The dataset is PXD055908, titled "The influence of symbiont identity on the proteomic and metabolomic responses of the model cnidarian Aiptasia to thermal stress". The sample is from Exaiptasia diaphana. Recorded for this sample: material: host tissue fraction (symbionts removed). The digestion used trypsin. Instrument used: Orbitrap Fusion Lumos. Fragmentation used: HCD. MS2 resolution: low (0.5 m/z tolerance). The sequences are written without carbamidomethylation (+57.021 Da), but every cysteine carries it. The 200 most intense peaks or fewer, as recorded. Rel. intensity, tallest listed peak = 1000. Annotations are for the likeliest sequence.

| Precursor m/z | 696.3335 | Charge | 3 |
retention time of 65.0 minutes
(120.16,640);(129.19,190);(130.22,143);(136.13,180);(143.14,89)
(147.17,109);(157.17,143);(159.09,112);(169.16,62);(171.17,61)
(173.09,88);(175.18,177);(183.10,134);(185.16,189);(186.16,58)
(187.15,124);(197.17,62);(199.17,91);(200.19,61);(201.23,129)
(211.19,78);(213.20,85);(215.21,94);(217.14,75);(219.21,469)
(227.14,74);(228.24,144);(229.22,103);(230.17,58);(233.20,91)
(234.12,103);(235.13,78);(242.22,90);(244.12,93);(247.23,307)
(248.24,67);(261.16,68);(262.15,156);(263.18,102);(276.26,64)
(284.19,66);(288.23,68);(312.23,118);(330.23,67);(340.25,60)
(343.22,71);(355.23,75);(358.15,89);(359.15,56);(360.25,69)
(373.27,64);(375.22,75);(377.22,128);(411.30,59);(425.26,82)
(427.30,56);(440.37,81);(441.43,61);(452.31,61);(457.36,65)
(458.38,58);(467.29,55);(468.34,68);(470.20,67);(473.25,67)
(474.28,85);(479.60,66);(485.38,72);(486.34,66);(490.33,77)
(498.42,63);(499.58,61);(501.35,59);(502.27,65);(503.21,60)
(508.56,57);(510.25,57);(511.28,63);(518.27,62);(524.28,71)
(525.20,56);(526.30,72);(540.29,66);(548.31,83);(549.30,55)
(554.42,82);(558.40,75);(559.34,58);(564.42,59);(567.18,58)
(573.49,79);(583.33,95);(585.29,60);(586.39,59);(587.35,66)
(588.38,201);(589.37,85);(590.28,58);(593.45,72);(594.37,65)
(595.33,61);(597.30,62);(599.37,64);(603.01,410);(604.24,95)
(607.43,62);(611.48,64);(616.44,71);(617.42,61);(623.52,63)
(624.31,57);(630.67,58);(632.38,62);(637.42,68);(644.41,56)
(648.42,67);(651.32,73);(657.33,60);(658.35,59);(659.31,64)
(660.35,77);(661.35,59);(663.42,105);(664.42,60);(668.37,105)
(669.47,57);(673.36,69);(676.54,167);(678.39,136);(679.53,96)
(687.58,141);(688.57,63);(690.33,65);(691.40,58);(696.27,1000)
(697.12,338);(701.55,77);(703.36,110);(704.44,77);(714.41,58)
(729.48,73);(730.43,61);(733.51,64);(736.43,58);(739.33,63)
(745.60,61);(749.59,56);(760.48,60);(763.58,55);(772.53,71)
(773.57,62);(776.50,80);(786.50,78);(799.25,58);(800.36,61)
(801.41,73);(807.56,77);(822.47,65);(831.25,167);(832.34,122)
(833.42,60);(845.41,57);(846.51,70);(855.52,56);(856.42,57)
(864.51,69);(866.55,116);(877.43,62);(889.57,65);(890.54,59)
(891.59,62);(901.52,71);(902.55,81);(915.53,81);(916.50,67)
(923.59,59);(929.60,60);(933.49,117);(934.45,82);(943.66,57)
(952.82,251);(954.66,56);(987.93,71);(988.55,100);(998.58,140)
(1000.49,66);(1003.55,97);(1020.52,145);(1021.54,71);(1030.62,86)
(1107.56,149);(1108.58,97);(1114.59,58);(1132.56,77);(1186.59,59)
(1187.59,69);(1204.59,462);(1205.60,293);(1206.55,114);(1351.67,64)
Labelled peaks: {"175.18": "y1", "312.23": "y2", "425.26": "y3", "588.38": "y4", "703.36": "y5", "933.49": "y7", "1020.52": "y8", "1107.56": "y9", "554.42": "y9²⁺", "1204.59": "y10", "603.01": "y10²⁺", "1351.67": "y11", "676.54": "y11²⁺", "807.56": "y13²⁺", "864.51": "y14²⁺", "247.23": "b2", "360.25": "b3", "474.28": "b4", "736.43": "b6", "219.21": "a2", "120.16": "imm(F)", "136.13": "imm(Y)", "589.37": "y4 iso1", "934.45": "y7 iso1", "1021.54": "y8 iso1", "1108.58": "y9 iso1", "1205.60": "y10 iso1"}
Proposed peptides:
1) FVINFDFPSSTEDYIHR (99%)
Modifications: none | Chemical formula: C97H135N23O29 | Precursor mass error: -0.4 ppm | Bonds covered: 13 of 16 | From protein: RNA helicase (A0A913XWY2) | Residues: 474-490 | Protein's organism: Exaiptasia diaphana | Neutral mass: 2085.979 Da | Order not shown by the fragments: F1-V2, F5-D6, T11-E12